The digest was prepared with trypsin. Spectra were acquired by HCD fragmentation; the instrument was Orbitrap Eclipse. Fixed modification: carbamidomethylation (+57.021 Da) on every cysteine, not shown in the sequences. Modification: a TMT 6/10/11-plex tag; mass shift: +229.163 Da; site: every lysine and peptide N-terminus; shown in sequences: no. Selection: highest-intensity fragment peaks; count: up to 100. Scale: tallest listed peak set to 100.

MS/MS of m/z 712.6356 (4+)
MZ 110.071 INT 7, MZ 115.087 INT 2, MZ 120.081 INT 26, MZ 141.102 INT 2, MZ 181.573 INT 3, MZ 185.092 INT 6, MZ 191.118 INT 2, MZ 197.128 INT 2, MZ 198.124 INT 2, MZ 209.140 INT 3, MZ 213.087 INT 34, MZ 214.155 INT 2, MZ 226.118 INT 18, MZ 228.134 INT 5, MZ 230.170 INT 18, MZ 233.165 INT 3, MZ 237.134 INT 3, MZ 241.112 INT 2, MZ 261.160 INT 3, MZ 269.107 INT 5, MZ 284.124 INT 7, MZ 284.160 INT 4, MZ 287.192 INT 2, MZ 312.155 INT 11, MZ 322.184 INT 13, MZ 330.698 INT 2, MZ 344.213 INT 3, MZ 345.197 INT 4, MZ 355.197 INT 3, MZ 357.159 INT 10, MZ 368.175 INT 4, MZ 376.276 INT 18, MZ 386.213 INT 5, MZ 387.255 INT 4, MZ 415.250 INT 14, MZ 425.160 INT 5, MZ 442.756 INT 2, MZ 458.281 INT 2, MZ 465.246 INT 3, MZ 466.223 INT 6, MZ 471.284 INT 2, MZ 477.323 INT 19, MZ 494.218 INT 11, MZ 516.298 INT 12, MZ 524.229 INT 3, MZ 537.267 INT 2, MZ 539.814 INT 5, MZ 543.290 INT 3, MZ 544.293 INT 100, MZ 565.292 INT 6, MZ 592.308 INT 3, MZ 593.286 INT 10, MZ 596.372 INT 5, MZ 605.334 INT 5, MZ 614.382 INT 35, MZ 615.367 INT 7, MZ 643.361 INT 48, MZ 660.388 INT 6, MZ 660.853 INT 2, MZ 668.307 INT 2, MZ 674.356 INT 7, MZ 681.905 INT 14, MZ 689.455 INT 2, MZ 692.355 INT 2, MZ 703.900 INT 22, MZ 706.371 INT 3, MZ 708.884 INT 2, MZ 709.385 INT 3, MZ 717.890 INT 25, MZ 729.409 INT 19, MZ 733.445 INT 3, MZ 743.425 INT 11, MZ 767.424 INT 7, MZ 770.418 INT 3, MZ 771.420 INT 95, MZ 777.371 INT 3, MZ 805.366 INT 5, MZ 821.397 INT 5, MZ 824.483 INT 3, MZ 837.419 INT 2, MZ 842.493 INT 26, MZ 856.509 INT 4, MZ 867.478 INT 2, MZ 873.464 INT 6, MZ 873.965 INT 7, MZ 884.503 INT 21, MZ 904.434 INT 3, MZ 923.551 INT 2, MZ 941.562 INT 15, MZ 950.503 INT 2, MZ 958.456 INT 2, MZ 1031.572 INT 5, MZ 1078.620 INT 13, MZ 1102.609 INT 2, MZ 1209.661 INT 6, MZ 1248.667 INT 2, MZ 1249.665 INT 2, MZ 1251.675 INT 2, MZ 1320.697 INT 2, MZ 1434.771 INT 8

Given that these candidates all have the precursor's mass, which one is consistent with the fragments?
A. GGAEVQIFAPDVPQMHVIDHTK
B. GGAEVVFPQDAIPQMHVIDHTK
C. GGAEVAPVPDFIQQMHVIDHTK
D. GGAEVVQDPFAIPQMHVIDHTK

A, i.e. GGAEVQIFAPDVPQMHVIDHTK. b and y ion matches: 24 for A, 19 for B, 16 for C and 18 for D.

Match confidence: 99%
Fragment assignments:
mz,ion
110.071,imm(H)
120.081,imm(F)
185.092,PD-CO internal
197.128,VP internal
198.124,PQ-CO internal
209.140,HV-CO internal
213.087,PD internal
226.118,PQ internal
228.134,VQ internal
230.170,intact tag
233.165,IF-CO internal
237.134,HV internal
241.112,MH-CO internal
261.160,IF internal
269.107,MH internal
284.124,APD internal
287.192,b1
312.155,PDV internal
344.213,b2
357.159,PQM internal
368.175,MHV internal
376.276,y1
387.255,a3
415.250,b3
465.246,HVID internal
471.284,y6 2+
477.323,y2
494.218,PQMH internal
516.298,a4
537.267,PDVPQ internal
539.814,y7 2+
544.293,b4
593.286,PQMHV internal
596.372,y3-H2O
605.334,y8 2+
614.382,y3
615.367,a5
643.361,b5
660.853,y9-NH3 2+
668.307,PDVPQM internal
706.371,PQMHVI internal
708.884,y10-H2O 2+
709.385,y10-H2O 2+ isotope
717.890,y10 2+
729.409,y4
743.425,a6
767.424,y11 2+
771.420,b6
824.483,y5-H2O
842.493,y5
856.509,a7
867.478,b7-NH3
873.464,y13 2+
873.965,y13 2+ isotope
884.503,b7
923.551,y6-H2O
941.562,y6
1031.572,b8
1078.620,y7
1102.609,b9
1209.661,y8
1320.697,y9-NH3
1434.771,y10